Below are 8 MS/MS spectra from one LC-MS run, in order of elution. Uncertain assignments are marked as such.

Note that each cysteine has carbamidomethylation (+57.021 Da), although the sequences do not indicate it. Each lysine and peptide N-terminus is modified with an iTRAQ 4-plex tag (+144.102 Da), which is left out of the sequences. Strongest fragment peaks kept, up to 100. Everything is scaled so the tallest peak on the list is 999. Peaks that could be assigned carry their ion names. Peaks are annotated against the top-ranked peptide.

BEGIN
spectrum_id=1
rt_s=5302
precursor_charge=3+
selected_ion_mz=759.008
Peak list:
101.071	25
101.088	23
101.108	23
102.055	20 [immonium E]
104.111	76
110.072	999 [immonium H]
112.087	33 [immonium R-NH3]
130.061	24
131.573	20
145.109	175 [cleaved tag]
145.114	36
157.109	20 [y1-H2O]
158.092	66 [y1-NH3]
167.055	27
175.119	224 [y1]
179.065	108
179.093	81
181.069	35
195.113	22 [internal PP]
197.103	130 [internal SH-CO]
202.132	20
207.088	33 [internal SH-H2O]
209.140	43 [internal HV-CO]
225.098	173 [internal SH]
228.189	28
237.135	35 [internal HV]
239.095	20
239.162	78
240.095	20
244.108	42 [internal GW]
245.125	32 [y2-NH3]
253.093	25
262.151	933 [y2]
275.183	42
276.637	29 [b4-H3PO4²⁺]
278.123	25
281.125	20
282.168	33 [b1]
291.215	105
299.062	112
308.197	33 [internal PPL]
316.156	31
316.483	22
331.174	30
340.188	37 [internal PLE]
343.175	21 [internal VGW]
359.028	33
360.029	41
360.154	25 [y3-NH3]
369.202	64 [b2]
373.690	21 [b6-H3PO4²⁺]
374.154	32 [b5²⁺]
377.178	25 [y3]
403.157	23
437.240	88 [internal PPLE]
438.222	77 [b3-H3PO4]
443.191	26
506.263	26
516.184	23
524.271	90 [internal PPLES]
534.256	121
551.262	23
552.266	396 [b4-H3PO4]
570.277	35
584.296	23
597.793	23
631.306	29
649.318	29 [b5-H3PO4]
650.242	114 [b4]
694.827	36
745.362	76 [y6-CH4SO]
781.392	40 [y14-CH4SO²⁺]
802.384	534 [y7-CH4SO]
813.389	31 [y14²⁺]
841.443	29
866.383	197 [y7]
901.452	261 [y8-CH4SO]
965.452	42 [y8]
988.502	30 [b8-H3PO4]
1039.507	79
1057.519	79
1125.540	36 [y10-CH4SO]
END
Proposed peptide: HSS(ph)NPPLESHVGWVM(ox)DSR
Estimated probability: 0.90
Close rivals: HS(ph)SNPPLESHVGWVM(ox)DSR, probability 0.05
The fragments leave the site open.
Modified residues: phosphorylation on S3 and oxidation on M15 | Share of listed intensity explained: 76% | Backbone bonds with an ion: 9 of 17 | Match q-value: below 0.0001

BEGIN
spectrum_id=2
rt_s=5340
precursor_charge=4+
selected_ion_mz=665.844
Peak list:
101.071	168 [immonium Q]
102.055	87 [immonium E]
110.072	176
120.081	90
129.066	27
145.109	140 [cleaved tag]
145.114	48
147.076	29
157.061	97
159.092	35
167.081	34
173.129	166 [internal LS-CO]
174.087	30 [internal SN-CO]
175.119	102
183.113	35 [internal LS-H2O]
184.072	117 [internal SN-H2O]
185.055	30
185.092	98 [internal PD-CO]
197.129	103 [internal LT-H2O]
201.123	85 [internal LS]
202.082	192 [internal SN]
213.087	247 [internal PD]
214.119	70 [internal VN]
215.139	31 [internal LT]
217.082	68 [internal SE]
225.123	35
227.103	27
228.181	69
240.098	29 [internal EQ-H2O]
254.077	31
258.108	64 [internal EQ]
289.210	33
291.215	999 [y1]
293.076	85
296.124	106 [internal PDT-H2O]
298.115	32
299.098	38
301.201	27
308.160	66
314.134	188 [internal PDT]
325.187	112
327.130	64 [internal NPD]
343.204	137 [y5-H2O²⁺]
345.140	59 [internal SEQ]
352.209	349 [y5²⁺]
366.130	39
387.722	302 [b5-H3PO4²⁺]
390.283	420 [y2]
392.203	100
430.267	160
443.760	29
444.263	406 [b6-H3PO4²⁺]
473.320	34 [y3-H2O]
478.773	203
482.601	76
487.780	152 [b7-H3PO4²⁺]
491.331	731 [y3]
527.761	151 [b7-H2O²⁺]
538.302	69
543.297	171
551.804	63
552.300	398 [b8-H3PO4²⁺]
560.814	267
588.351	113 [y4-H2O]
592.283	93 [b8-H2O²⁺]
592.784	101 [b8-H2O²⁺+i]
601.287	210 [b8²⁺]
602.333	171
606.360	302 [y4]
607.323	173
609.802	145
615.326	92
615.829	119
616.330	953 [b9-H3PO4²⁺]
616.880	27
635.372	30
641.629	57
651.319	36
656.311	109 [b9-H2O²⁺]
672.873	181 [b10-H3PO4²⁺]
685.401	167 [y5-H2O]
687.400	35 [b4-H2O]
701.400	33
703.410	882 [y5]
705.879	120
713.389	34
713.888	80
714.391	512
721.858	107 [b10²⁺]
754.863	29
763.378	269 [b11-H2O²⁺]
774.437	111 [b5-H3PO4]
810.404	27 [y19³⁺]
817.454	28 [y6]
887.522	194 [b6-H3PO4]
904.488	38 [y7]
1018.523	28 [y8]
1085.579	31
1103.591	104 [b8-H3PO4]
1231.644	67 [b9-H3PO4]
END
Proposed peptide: SKSNS(ph)LSEQLTVNSNPDTVK
Estimated probability: 0.55
Close rivals: S(ph)KSNSLSEQLTVNSNPDTVK, probability 0.20; SKS(ph)NSLSEQLTVNSNPDTVK, probability 0.20
The fragments leave the site open.

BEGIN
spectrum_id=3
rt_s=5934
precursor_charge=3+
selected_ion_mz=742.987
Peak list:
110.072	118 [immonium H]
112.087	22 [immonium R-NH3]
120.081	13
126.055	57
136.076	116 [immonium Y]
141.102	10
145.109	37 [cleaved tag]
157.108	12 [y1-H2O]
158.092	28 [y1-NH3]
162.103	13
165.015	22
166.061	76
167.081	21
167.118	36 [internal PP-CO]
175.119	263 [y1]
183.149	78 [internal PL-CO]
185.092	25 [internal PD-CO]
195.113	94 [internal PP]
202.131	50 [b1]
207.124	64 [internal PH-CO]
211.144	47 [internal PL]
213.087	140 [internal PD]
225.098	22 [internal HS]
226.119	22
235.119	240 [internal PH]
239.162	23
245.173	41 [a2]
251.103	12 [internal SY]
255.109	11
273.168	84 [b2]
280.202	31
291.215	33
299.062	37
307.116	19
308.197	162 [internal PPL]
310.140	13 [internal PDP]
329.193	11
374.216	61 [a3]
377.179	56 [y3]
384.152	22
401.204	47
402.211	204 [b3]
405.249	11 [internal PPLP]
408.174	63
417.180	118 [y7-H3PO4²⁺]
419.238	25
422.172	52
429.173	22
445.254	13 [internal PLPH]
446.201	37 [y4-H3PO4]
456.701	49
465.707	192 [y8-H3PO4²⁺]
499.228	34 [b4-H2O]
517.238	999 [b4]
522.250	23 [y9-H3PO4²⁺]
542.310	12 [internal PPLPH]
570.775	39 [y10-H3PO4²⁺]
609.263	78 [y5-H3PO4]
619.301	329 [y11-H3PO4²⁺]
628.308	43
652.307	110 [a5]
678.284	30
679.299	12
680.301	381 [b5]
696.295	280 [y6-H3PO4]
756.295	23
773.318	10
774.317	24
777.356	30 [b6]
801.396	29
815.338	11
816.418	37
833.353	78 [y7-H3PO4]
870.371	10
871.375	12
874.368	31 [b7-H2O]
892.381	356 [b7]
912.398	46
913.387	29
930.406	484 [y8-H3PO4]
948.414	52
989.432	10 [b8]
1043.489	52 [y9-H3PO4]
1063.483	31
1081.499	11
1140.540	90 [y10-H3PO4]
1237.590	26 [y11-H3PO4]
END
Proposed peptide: GAEDYPDPPLPHSYS(ph)SDR
Estimated probability: 0.90
Modified residues: phosphorylation on S15 | Share of listed intensity explained: 84% | Backbone bonds with an ion: 10 of 17

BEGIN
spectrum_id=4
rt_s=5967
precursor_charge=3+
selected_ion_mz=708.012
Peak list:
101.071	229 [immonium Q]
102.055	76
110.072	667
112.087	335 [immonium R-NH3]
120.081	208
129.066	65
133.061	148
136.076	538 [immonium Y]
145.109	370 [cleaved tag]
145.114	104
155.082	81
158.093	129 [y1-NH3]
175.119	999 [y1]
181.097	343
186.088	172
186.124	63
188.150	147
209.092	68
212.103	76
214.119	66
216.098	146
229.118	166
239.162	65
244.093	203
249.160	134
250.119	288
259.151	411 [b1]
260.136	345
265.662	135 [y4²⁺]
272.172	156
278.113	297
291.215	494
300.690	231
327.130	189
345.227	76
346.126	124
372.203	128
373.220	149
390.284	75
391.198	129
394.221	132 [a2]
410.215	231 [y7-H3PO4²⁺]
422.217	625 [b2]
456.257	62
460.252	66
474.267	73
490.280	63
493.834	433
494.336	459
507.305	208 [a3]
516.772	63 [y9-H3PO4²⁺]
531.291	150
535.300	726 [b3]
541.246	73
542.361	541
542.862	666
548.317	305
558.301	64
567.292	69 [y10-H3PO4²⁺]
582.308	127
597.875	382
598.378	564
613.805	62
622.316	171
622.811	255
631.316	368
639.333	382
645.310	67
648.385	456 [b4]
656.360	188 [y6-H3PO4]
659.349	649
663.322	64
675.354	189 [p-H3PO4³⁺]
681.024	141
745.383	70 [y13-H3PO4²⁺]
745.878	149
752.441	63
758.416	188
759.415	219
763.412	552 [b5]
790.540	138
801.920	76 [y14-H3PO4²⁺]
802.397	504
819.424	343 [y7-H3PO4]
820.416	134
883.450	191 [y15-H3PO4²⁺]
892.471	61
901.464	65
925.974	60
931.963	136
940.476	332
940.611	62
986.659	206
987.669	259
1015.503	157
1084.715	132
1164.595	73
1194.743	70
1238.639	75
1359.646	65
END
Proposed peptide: NYILDQTNVYGS(ph)AQRR
Estimated probability: 0.99
Modified residues: phosphorylation on S12 | Share of listed intensity explained: 33% | Backbone bonds with an ion: 7 of 15

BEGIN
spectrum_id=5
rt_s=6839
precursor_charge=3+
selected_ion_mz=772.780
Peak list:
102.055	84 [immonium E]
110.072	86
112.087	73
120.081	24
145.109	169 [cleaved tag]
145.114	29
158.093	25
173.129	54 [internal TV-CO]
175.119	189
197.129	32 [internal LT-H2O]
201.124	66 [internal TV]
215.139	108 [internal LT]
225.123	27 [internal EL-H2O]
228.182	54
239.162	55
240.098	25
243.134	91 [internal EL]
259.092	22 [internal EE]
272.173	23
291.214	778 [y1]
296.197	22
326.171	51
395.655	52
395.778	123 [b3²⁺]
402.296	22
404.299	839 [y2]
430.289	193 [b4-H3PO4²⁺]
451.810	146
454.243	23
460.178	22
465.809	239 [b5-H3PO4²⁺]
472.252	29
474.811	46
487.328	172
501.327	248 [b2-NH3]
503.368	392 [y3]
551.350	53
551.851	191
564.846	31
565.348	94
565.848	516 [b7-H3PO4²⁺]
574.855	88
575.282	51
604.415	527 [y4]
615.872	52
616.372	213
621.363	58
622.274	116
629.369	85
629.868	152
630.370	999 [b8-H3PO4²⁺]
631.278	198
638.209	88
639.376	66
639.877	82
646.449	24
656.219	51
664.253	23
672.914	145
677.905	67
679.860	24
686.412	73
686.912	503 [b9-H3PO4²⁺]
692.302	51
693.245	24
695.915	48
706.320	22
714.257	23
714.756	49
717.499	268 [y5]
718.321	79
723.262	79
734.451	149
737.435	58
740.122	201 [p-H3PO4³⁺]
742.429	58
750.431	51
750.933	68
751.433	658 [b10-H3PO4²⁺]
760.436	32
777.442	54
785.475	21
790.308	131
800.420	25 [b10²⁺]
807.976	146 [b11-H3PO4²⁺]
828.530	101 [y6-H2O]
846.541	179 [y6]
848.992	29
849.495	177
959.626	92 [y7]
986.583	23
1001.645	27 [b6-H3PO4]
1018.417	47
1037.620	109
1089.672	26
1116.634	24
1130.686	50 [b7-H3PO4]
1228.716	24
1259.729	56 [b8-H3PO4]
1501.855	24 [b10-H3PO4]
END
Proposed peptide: KTKS(ph)AAEELELTVLK
Estimated probability: 0.95
Modified residues: phosphorylation on S4 | Share of listed intensity explained: 63% | Backbone bonds with an ion: 8 of 14 | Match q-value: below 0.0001

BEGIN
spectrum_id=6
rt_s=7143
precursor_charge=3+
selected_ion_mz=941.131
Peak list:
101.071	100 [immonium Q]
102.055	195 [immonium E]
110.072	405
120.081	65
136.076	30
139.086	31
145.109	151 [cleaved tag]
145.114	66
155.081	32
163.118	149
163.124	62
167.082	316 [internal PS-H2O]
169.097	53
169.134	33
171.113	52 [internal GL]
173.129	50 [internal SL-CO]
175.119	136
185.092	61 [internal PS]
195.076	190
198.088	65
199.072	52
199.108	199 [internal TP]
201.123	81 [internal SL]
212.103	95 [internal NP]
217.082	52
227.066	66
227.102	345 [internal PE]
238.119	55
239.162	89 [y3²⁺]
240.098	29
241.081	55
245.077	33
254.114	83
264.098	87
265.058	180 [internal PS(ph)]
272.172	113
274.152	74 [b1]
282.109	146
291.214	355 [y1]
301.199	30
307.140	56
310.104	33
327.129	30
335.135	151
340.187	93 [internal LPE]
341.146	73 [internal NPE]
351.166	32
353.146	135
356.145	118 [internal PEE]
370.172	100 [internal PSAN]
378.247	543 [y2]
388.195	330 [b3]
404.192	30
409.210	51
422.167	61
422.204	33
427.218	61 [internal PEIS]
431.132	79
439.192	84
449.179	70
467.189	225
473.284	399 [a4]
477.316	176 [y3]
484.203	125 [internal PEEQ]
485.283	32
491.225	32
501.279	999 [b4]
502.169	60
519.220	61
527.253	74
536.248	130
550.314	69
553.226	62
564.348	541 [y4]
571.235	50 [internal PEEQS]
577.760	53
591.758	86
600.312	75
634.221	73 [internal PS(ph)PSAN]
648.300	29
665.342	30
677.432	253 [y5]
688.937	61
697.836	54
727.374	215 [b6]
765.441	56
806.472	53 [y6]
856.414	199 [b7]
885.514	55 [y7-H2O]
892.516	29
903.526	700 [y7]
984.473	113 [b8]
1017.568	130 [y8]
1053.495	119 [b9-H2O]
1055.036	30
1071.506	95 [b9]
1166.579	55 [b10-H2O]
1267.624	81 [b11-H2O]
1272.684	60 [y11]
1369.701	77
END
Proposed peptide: EGGLPEEQSLTPS(ph)PSANPEISVSK
Estimated probability: 0.45
Close rivals: EGGLPEEQSLT(ph)PSPSANPEISVSK, probability 0.45
The fragments leave the site open.

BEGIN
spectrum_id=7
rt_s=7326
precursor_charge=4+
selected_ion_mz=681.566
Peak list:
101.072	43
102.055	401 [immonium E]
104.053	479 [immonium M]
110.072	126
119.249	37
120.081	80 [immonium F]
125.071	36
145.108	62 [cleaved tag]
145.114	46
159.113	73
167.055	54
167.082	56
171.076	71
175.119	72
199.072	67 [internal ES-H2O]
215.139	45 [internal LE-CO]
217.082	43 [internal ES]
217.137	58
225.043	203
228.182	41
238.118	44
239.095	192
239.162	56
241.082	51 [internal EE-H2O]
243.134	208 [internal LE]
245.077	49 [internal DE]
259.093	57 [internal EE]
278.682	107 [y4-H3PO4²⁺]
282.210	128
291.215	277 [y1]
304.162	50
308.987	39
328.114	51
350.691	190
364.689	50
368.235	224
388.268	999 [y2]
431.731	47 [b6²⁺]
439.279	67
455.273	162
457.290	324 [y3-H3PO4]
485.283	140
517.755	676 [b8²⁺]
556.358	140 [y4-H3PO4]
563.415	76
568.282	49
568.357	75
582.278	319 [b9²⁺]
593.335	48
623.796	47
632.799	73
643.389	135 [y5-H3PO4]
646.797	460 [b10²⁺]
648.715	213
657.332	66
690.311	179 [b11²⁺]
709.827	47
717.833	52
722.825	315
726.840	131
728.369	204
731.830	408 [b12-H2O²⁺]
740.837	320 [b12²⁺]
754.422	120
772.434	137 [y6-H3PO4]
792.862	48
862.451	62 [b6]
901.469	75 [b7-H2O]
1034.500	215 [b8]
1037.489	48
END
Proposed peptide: DRFGLEGDEESTMLEESVS(ph)PK
Estimated probability: 0.99
Modified residues: phosphorylation on S19 | Share of listed intensity explained: 62% | Backbone bonds with an ion: 8 of 20

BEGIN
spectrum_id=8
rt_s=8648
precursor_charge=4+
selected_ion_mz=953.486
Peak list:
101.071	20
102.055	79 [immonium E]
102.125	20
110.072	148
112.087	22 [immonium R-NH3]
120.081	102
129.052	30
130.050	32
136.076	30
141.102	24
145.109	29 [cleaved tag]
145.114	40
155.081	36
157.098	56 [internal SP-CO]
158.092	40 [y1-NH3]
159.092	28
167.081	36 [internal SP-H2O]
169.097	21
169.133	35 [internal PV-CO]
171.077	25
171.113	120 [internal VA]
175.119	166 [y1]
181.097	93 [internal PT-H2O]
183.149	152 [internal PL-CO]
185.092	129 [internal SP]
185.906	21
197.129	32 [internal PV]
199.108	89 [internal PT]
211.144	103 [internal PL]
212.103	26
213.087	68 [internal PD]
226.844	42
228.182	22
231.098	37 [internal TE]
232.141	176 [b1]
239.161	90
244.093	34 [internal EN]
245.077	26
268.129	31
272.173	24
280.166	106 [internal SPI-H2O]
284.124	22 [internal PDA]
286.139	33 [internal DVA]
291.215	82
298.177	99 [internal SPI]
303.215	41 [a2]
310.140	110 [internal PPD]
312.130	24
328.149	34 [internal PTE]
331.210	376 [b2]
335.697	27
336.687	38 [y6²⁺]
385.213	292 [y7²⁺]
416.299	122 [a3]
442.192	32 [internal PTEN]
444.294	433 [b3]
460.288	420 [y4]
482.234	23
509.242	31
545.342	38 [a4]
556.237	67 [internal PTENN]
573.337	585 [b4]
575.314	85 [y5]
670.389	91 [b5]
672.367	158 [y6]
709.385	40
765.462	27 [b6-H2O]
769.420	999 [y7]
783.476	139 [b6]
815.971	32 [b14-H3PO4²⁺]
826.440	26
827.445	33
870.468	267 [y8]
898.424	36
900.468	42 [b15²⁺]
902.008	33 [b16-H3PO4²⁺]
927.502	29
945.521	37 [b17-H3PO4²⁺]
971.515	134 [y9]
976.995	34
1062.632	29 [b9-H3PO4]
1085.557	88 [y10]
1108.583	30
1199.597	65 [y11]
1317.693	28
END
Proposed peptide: SVIEPLPVT(ph)PTRDVATSPISPTENNTTPPDALTR
Estimated probability: 0.85
Close rivals: SVIEPLPVTPT(ph)RDVATSPISPTENNTTPPDALTR, probability 0.10
The fragments leave the site open.
Modified residues: phosphorylation on T9 | Share of listed intensity explained: 84% | Backbone bonds with an ion: 16 of 33 | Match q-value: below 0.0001

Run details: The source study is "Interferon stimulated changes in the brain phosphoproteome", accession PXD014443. Sample from Mus musculus. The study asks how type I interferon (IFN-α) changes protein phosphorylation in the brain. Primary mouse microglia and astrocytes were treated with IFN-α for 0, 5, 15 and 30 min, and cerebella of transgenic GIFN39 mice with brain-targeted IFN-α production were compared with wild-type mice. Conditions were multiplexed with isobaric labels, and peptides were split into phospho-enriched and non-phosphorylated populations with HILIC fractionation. The peptides result from digestion with trypsin. Instrument of acquisition: Q Exactive.